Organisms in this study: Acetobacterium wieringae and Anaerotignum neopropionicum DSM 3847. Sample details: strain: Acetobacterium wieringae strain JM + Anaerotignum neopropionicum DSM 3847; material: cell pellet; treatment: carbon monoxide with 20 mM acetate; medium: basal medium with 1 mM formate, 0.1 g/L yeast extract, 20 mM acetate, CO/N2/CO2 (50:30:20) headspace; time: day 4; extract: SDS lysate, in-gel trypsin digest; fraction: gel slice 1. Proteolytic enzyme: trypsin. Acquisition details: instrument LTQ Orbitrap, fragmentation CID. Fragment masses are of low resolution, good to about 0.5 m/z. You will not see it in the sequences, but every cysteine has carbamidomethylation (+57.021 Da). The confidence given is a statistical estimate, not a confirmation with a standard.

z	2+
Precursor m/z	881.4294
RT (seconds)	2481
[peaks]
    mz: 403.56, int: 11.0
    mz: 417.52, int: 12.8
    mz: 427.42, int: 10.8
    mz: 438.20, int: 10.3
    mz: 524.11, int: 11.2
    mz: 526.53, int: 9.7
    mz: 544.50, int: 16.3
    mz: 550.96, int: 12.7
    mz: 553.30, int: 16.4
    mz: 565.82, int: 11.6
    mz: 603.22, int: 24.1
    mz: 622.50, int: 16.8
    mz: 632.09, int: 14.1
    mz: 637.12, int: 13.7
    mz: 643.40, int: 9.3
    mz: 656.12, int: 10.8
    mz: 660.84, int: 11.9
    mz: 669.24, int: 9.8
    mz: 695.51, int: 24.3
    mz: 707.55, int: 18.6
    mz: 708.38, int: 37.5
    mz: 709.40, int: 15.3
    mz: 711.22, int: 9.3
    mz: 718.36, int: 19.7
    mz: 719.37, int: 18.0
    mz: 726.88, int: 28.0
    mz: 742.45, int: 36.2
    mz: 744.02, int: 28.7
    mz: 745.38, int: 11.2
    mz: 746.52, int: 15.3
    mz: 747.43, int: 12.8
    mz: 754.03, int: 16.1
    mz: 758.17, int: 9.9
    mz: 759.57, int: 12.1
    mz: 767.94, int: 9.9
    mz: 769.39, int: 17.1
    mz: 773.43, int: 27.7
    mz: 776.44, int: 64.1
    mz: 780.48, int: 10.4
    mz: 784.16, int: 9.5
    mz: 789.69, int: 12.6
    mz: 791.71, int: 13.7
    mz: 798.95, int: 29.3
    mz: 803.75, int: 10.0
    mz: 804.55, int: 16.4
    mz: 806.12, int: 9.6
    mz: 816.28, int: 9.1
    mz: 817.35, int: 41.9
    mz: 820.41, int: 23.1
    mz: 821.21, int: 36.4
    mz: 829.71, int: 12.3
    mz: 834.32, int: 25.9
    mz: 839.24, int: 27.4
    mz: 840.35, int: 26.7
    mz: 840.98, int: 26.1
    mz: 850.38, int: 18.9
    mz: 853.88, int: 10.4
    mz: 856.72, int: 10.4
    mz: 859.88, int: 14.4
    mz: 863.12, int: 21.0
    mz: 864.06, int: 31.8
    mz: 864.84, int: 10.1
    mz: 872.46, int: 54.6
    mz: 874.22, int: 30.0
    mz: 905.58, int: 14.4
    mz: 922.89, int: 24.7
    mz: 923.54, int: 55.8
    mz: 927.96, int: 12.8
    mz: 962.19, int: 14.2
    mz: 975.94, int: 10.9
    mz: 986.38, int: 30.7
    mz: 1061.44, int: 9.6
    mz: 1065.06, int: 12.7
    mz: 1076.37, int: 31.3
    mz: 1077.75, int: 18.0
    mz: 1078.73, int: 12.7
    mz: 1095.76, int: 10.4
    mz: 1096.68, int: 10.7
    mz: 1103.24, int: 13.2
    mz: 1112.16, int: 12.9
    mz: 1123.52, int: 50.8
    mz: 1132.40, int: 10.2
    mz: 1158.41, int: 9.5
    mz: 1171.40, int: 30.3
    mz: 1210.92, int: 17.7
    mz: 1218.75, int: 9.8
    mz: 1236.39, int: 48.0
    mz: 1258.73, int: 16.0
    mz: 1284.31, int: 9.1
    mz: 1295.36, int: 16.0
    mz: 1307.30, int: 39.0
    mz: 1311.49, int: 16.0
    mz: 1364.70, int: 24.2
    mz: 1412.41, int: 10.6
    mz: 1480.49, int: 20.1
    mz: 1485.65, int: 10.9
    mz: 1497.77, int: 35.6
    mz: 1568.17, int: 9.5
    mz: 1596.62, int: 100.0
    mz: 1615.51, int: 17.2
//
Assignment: ALAAQALSIFGDHSDVM[Oxidation] - 0.99
Modifications: oxidation on M17
Elemental formula: C76H120N20O26S
Calculated mass: 1760.8403 Da
Mass error: +2.2 ppm
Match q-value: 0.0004
Measured neutral mass: 1760.844 Da
Specificity: one end was not made by the enzyme
Order not shown by the fragments: A1-A3, S8-I9, G11-D12, H13-D15
Peak assignments:
mz,ion
438.20,b_5-NH3
708.38,b_8-H2O
709.40,b_8-H2O 13C
718.36,y_13++
754.03,y_14++
758.17,y_7-H2O
776.44,y_7
839.24,b_9
872.46,parent-H2O++
923.54,y_8
986.38,b_10
1123.52,y_10
1158.41,b_12
1236.39,y_11
1307.30,y_12
1364.70,b_14-H2O
1497.77,b_15
1596.62,b_16